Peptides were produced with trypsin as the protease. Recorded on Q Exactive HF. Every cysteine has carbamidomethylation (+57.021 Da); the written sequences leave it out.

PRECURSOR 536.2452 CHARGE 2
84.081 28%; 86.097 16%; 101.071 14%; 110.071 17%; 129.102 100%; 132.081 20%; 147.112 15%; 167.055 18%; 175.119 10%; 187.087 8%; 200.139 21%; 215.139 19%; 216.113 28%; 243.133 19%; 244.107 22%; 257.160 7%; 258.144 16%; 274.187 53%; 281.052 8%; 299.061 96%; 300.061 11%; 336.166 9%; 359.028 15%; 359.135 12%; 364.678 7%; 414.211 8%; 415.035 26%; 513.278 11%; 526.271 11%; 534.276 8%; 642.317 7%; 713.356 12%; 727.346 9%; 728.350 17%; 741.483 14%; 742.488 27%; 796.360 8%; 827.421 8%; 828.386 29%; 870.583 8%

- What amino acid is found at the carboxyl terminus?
  It is lysine (K).

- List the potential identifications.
  1. GWDAEGAHTK - 0.99

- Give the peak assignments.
  84.081 -> immonium K-NH3 | 110.071 -> immonium H | 129.102 -> y(1)-H2O | 147.112 -> y(1) | 216.113 -> a(2) | 244.107 -> b(2) | 359.135 -> b(3) | 513.278 -> y(5) | 642.317 -> y(6) | 713.356 -> y(7) | 828.386 -> y(8)